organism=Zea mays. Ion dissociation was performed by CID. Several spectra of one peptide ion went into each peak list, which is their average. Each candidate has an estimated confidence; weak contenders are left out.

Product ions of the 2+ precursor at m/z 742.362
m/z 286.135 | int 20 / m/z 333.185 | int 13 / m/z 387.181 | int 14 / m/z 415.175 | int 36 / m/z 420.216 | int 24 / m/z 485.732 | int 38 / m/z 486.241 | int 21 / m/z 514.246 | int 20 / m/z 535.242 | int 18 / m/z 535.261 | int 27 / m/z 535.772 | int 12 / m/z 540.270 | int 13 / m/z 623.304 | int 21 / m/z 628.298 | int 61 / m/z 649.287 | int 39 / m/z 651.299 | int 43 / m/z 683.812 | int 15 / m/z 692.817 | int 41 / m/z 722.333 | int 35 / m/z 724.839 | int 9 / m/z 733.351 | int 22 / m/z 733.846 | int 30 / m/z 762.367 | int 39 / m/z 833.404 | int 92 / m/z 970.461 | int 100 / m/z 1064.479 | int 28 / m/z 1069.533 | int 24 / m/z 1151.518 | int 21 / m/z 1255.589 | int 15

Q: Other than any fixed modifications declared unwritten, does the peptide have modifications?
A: No, none to report.

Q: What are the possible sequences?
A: VEGEVHALNDSWK, firm

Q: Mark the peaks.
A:
* 286.135 = b3
* 333.185 = y2
* 387.181 = a4
* 415.175 = b4
* 420.216 = y3
* 485.732 = y8++
* 486.241 = a5
* 514.246 = b5
* 535.242 = y4
* 535.261 = y9++
* 535.772 = y9++ isotope
* 623.304 = a6
* 628.298 = y11++
* 649.287 = y5
* 651.299 = b6
* 683.812 = y12-H2O++
* 692.817 = y12++
* 722.333 = b7
* 733.351 = p-H2O++
* 733.846 = p-NH3++
* 762.367 = y6
* 833.404 = y7
* 970.461 = y8
* 1064.479 = b10
* 1069.533 = y9
* 1151.518 = b11
* 1255.589 = y11

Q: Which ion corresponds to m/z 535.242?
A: At m/z 535.242: y4, corresponding to the last 4 residues (DSWK), charge 1+.

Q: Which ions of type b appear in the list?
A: b3, b4, b5, b6, b7, b10 and b11.

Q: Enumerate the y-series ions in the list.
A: y2, y3, y4, y5, y6, y7, y8, y9, y11 and y12.